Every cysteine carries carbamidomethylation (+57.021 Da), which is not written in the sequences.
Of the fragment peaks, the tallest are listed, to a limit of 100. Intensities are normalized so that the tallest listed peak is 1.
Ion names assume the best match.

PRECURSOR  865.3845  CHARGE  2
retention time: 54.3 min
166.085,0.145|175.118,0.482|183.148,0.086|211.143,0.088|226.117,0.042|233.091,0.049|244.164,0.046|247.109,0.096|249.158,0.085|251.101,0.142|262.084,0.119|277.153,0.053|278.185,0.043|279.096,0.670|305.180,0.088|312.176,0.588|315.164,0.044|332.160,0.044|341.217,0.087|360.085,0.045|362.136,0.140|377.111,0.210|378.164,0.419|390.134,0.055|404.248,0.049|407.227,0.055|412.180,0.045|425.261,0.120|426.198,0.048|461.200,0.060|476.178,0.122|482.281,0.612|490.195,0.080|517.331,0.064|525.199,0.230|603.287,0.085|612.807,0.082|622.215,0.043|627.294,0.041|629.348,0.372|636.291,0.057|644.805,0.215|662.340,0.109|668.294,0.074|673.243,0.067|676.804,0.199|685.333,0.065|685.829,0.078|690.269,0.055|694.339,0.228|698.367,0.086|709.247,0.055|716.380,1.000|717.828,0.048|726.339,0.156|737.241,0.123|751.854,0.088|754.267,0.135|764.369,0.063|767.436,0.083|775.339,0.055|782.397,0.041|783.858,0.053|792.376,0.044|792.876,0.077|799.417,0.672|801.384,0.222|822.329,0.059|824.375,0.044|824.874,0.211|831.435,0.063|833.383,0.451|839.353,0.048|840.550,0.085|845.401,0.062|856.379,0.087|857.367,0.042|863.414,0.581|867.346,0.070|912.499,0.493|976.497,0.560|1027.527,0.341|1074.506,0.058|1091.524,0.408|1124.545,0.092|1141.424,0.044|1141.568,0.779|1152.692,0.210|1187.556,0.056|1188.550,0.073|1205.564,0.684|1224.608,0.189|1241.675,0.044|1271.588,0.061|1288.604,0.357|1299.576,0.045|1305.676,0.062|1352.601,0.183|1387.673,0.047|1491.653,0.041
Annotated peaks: 175.118 [y1 +R] | 312.176 [y2 +H] | 425.261 [y3 +I] | 482.281 [y4 +G] | 629.348 [y5 +F] | 716.380 [y6 +S] | 863.414 [y7 +M[Oxidation]] | 976.497 [y8 +L] | 1091.524 [y9 +D] | 1205.564 [y10 +N] | 603.287 [y10(2+)] | 1352.601 [y11 +M[Oxidation]] | 676.804 [y11(2+)] | 726.339 [y12(2+) +V] | 783.858 [y13(2+) +D] | 279.096 [b2 +YD] | 378.164 [b3 +V] | 525.199 [b4 +M[Oxidation]] | 754.267 [b6 +ND] | 867.346 [b7 +L] | 698.367 [y6-H2O] | 799.417 [y7-CH4SO] | 845.401 [y7-H2O] | 912.499 [y8-CH4SO] | 1027.527 [y9-CH4SO] | 1074.506 [y9-NH3] | 1141.568 [y10-CH4SO] | 1187.556 [y10-H2O] | 1188.550 [y10-NH3] | 1288.604 [y11-CH4SO] | 644.805 [y11-CH4SO(2+)] | 668.294 [y11-NH3(2+)] | 1387.673 [y12-CH4SO] | 694.339 [y12-CH4SO(2+)] | 717.828 [y12-NH3(2+)] | 751.854 [y13-CH4SO(2+)] | 775.339 [y13-NH3(2+)] | 461.200 [b4-CH4SO] | 622.215 [b5-NH3] | 690.269 [b6-CH4SO] | 737.241 [b6-NH3] | 1491.653 [b13-CH4SO] | 251.101 [a2] | 839.353 [a7] | 833.383 [precursor-CH4SO(2+)] | 856.379 [precursor-H2O(2+)] | 247.109 [VM[Oxidation] internal] | 262.084 [M[Oxidation]N internal] | 362.136 [DVM[Oxidation] internal] | 377.111 [M[Oxidation]ND internal] | 476.178 [DVM[Oxidation]N internal] | 490.195 [M[Oxidation]NDL internal]
Putative peptide: YDVM[Oxidation]NDLM[Oxidation]SFGIHR 99%
PTMs: oxidation on M4 and oxidation on M8
Elemental formula: C74H112N20O24S2
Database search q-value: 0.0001
Precursor neutral mass: 1728.754 Da
Residues whose order the peaks leave open: none

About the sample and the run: Proteolysis: trypsin. Instrument: Orbitrap Fusion Lumos, HCD.